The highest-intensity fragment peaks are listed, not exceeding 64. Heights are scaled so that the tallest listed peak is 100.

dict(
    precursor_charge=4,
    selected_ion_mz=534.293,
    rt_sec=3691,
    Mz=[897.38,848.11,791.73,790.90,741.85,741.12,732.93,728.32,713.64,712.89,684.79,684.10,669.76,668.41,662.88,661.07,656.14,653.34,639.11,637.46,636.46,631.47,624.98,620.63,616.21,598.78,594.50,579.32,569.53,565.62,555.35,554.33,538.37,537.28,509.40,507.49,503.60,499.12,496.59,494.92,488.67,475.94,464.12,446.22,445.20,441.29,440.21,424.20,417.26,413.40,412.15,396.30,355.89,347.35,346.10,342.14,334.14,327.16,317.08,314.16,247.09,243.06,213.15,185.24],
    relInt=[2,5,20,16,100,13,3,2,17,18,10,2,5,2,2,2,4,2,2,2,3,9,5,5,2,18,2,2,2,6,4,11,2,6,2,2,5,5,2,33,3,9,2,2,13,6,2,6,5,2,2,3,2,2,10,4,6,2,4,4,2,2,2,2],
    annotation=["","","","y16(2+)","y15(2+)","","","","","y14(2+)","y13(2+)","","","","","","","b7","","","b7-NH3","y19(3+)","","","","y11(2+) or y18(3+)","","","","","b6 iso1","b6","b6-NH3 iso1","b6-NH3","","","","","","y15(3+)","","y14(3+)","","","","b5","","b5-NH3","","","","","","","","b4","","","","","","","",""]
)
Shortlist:
- AGNVVIVGGGDTATVAKKYGKE [0.99]
Elemental formula: C93H156N26O31
Share of listed intensity explained: 57%
Cleavages seen: 7 of 21
Protein match: Phosphoglycerate kinase (pgk1, O60101)
Residues: 362-383
Order not fixed by the main ion series: A1-N3, G10-E22

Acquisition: This sample is of Schizosaccharomyces pombe OY26 origin. Sample conditions: strain: oy26; material: whole cell lysate; extract: in-gel digest with GluC. The peptides result from digestion with Glu-C. Measured on LTQ Orbitrap Elite (CID). Fragments were measured at unit resolution, so match them within 0.5 m/z.